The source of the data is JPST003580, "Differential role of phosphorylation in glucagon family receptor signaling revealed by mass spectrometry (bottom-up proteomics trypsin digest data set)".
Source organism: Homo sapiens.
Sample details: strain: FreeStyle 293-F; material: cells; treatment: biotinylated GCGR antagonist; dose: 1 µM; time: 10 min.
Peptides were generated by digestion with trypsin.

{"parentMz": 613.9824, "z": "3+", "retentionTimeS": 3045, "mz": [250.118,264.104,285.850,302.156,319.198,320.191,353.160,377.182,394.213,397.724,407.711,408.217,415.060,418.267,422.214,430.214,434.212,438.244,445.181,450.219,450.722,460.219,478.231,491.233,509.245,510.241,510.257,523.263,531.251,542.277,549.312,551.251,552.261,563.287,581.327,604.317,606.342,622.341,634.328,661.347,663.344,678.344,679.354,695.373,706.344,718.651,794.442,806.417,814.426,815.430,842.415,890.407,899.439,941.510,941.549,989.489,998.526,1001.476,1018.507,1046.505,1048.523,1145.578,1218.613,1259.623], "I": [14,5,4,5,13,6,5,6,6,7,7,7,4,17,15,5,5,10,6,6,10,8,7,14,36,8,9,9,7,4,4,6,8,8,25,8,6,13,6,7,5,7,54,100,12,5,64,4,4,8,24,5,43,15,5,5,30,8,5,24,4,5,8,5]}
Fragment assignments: 319.198 y3 +TAK; 418.267 y4 +V; 581.327 y5 +Y; 695.373 y6 +N; 794.442 y7 +V; 397.724 y7++; 941.510 y8 +F; 998.526 y9 +G; 1218.613 y11 +GY; 422.214 b4; 509.245 b5 +S; 679.354 b7 +LG; 842.415 b8 +Y; 899.439 b9 +G; 450.219 b9++; 1046.505 b10 +F; 1145.578 b11 +V; 1259.623 b12 +N; 678.344 y6-NH3; 491.233 b5-H2O; 604.317 b6-H2O; 661.347 b7-H2O; 814.426 a8; 1018.507 a10; 353.160 internal AGHS; 377.182 internal VNY; 478.231 internal NYVT
Match: (+57.02)-VAGHSLGYGFVNYVTAK (0.50); or VAGH(+57.02)SLGYGFVNYVTAK (0.20); or something else (0.30)
Too few site-determining ions to place the modification firmly.